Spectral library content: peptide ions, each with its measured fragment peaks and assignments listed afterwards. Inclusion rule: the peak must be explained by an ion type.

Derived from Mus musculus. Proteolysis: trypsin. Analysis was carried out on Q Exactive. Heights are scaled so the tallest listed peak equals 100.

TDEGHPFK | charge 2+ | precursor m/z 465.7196
129.102   100 <y1-H2O>
110.072   73 <H immonium>
391.234   66 <y3>
147.113   57 <y1>
130.086   42 <y1-NH3>
189.087   33 <a2>
217.082   33 <b2>
294.181   27 <y2>
324.130   19 <int. EGH>
102.055   18 <E immonium>
439.158   12 <int. DEGH>
714.354   11 <y6>
585.312   11 <y5>
829.382   10 <y7>
306.119   10 <int. EGH-H2O>
120.081   8 <F immonium>
199.071   7 <b2-H2O>
510.283   6 <y4-H2O>
101.108   6 <K immonium>
Certainty: high, 95%